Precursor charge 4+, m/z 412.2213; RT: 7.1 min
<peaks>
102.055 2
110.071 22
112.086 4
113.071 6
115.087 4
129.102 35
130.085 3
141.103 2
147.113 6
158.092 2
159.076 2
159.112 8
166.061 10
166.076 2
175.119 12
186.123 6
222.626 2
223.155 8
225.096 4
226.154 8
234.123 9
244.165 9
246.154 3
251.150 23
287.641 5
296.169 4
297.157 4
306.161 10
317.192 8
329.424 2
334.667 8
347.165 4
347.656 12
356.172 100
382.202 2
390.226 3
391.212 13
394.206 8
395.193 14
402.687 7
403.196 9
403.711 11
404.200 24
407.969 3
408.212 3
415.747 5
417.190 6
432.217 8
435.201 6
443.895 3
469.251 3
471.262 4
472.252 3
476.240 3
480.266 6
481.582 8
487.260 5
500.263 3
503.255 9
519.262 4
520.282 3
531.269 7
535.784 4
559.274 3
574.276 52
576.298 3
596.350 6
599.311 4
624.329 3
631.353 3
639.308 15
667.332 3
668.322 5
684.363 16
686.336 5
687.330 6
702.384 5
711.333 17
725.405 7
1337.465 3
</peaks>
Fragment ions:
- 175.12: y1 +R
- 246.15: y2 +A
- 317.19: y3 +A
- 432.22: y4 +D
- 503.26: y5 +A
- 631.35: y6 +K
- 702.38: y7 +A
- 415.75: y8++ +K
- 480.27: y9++ +E
- 487.26: y13+++
- 520.28: y14+++ +V
- 472.25: b4
- 559.27: b5 +S
- 687.33: b6 +Q
- 443.90: b12+++
- 158.09: y1-NH3
- 471.26: y9-H2O++
- 535.78: y10-NH3++
- 599.31: b11-NH3++
- 159.11: a2
- 407.97: precursor-NH3++++
- 102.06: imm E
- 112.09: imm R-NH3
First choice: SVRESQEKAKADAAR (0.99)
Modified residues: none
Formula: C66H116N24O25
Precursor error: +1.1 ppm
Intensity explained: 16%
Cleavages seen: 13 of 14
Protein match: Sodium ion-translocating decarboxylase, beta subunit (Amuc_0204, B2UM99)
Position in protein: 143-157
Organism: Akkermansia muciniphila
Neutral mass: 1644.856 Da
Order not shown by the fragments: R3-E4

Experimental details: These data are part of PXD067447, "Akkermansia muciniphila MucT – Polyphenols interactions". This sample is of Akkermansia muciniphila ATCC BAA-835 origin. Sample details: strain: MucT (ATCC BAA-835); material: cells; medium: basal medium; treatment: vehicle control; time: 21 h. The peptides result from digestion with trypsin. Tandem mass spectra were obtained on Orbitrap Exploris 480 by means of HCD fragmentation.